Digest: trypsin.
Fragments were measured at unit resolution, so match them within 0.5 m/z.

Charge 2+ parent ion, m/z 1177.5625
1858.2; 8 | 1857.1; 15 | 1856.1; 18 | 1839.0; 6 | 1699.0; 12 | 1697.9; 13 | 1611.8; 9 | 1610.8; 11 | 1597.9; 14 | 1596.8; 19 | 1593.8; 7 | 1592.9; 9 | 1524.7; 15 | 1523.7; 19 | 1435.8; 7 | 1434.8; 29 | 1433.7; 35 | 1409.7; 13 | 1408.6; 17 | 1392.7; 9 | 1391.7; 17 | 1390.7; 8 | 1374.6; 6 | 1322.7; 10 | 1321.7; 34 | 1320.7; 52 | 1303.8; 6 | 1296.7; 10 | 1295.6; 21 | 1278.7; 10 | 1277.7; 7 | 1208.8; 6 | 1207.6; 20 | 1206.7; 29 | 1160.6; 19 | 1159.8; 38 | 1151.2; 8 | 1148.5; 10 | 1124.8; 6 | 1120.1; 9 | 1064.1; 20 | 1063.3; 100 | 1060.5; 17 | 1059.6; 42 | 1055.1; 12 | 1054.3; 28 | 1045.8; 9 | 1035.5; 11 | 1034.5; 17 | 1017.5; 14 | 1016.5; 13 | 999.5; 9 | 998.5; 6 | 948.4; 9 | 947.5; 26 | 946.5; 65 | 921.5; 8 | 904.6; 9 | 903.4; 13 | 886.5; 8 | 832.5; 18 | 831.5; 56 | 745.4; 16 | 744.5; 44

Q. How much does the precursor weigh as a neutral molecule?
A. 2353.110 Da = 2 × (m/z − 1.00728).

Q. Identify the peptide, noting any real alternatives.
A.
#1 DNPTAGTTYLNFIDSPNTDAVK (99%)

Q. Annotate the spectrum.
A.
744.5: y_7
745.4: y_7 M+1
831.5: y_8
832.5: y_8 M+1
903.4: b_9-H2O
904.6: b_9-H2O M+1
921.5: b_9
946.5: y_9
947.5: y_9 M+1
1016.5: b_10-H2O
1017.5: b_10-NH3
1034.5: b_10
1035.5: b_10 M+1
1059.6: y_10
1060.5: y_10 M+1
1063.3: y_20²⁺
1120.1: y_21²⁺
1148.5: b_11
1206.7: y_11
1207.6: y_11 M+1
1277.7: b_12-H2O
1278.7: b_12-NH3
1295.6: b_12
1296.7: b_12 M+1
1303.8: y_12-NH3
1320.7: y_12
1321.7: y_12 M+1
1390.7: b_13-H2O
1391.7: b_13-NH3
1392.7: b_13-NH3 M+1
1408.6: b_13
1409.7: b_13 M+1
1433.7: y_13
1434.8: y_13 M+1
1523.7: b_14
1524.7: b_14 M+1
1596.8: y_14
1597.9: y_14 M+1
1610.8: b_15
1611.8: b_15 M+1
1697.9: y_15
1699.0: y_15 M+1
1839.0: y_17-NH3

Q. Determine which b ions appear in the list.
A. b9, b10, b11, b12, b13, b14 and b15.

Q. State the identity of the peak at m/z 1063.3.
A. The peak at m/z 1063.3 is the ion y_20²⁺, which here means the last 20 residues (PTAGTTYLNFIDSPNTDAVK), charge 2+.